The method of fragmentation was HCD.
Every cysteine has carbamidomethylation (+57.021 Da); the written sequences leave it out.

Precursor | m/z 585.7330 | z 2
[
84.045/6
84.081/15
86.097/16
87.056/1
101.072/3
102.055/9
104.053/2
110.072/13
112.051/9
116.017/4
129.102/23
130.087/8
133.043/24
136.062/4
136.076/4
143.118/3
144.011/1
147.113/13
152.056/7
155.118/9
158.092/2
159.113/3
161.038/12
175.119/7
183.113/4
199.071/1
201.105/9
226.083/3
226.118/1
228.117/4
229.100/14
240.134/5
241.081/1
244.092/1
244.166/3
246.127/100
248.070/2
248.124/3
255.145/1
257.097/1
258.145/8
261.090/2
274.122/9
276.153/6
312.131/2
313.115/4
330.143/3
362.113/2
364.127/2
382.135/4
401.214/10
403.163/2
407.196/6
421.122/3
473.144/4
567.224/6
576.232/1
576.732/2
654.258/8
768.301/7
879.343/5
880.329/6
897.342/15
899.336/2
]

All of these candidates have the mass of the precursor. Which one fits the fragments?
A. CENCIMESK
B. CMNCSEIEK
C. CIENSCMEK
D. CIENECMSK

Chosen: C (CIENSCMEK). Tally of matched b and y ions: 1 for A, 2 for B, 9 for C and 6 for D.

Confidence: firm, 99%
Labelled peaks: y1 at 147.113, y2 at 276.153, y3 at 407.196, y4 at 567.224, y5 at 654.258, y6 at 768.301, y7 at 897.342, b2 at 274.122, b3 at 403.163, y1-H2O at 129.102, y1-NH3 at 130.087, y2-H2O at 258.145, a1 at 133.043, a2 at 246.127, prec-H2O++ at 576.732, int(EN-H2O) at 226.083, int(EN) at 244.092, int(SC) at 248.070, int(ME) at 261.090, int(NSC) at 362.113, int(CME) at 421.122, E-H2O immonium at 84.045, K-NH3 immonium at 84.081, L/I immonium at 86.097, N immonium at 87.056, E immonium at 102.055, M immonium at 104.053